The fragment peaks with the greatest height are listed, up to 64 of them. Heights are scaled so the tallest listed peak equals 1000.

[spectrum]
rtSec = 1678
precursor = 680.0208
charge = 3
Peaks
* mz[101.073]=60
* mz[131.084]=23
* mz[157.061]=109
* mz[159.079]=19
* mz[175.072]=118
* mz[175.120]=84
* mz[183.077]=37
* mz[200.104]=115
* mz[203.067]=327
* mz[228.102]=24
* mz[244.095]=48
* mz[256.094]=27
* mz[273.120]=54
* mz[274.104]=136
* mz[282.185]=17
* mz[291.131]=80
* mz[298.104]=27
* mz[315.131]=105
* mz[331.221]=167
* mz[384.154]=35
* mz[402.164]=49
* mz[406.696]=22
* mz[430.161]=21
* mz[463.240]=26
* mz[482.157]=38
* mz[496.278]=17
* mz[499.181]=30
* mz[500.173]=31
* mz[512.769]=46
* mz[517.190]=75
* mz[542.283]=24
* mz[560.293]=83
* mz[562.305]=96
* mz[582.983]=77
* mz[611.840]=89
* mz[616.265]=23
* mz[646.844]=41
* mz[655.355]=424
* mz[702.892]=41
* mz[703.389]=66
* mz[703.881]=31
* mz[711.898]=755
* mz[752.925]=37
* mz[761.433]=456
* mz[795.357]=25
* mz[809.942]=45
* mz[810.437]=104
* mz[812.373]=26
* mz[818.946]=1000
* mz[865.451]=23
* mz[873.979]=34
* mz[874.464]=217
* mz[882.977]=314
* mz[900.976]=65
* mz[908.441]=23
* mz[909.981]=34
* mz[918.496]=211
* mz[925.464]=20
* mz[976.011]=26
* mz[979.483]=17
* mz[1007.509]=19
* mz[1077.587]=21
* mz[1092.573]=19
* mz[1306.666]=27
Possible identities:
1. SDAQDVLSVVVIHDNDRR, probability 99%
PTMs: none; Molecular formula: C84H140N28O31; Calculated monoisotopic mass: 2037.0239 Da; Error: +8.2 ppm; Matched intensity: 88%; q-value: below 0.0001; Source protein: Chemotaxis protein CheA (cheA-3, Q72AC5); Protein positions: 1014-1031; Species: Nitratidesulfovibrio vulgaris; Residues the ladder does not order: H13-D14, N15-D16
Identified fragments: imm(Q) 101.073; a2 175.072; y1 175.120; AQ internal 200.104; b2 203.067; QD internal 244.095; b3-18 256.094; b3 274.104; DAQ internal 315.131; y2 331.221; b4-18 384.154; b4 402.164; y6^2 406.696; DAQD internal 430.161; y7^2 463.240; b5-18 499.181; y8^2 512.769; b5 517.190; y4-18 542.283; y4 560.293; y9^2 562.305; y10^2 611.840; b6 616.265; y11-17^2 646.844; y11^2 655.355; y12-18^2 702.892; y12-17^2 703.389; y12^2 711.898; y13-17^2 752.925; y13^2 761.433; y6-17 795.357; y14-18^2 809.942; y14-17^2 810.437; y6 812.373; y14^2 818.946; y15-17^2 874.464; y15^2 882.977; y7-17 908.441; y16-17^2 909.981; y16^2 918.496; y7 925.464; y17^2 976.011; y8-17 1007.509

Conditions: The study's record names Nitratidesulfovibrio vulgaris str. Hildenborough and Methanococcus maripaludis S2. The enzyme used for digestion was trypsin. Instrument: Orbitrap Exploris 480 (fragmentation by HCD).